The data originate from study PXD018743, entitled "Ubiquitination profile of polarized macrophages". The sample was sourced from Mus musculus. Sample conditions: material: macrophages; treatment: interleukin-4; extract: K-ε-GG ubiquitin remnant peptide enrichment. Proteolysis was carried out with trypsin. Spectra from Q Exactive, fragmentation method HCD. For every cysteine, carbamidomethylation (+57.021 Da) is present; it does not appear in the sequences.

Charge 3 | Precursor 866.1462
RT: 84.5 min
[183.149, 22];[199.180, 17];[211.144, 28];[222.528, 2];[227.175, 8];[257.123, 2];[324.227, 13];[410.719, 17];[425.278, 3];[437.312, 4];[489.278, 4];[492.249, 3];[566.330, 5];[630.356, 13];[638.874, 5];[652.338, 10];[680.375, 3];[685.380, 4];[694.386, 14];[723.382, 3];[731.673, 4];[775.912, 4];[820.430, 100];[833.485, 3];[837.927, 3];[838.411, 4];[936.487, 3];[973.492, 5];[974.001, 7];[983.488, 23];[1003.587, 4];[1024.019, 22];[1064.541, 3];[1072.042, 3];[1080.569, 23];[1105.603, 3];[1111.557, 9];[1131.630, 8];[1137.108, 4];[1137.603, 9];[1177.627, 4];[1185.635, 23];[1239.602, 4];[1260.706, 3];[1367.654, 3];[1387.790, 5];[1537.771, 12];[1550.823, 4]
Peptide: LLPLLTSALHGLQQQYPAYSGVAR - near certain, 99%
PTMs: none
Chemical formula: C119H190N32O33
Explained intensity: 80%
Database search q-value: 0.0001
Source protein: Nucleolar protein 6 (Nol6, Q8R5K4)
Organism: Mus musculus
Observed mass: 2595.417 Da
Order not shown by the fragments: S7-L9, G11-L12, S20-R24
Annotated peaks: y5 at 489.278, y6 +Y at 652.338, y7 +A at 723.382, y8 +P at 820.430, y8^2+ at 410.719, y9 +Y at 983.488, y9^2+ at 492.249, y10 +Q at 1111.557, y11 +Q at 1239.602, y12 +Q at 1367.654, y14 +GL at 1537.771, y15^2+ +H at 837.927, y18^2+ +SAL at 973.492, y19^2+ +T at 1024.019, y20^2+ +L at 1080.569, y21^2+ +L at 1137.108, y22^2+ +P at 1185.635, b2 +LL at 227.175, b3 +P at 324.227, b4 +L at 437.312, y20-NH3^2+ at 1072.042, a2 at 199.180, internal LP-CO at 183.149, internal LP at 211.144, internal QQ at 257.123, internal PLLT at 425.278, y18^2+ isotope at 974.001, y21^2+ isotope at 1137.603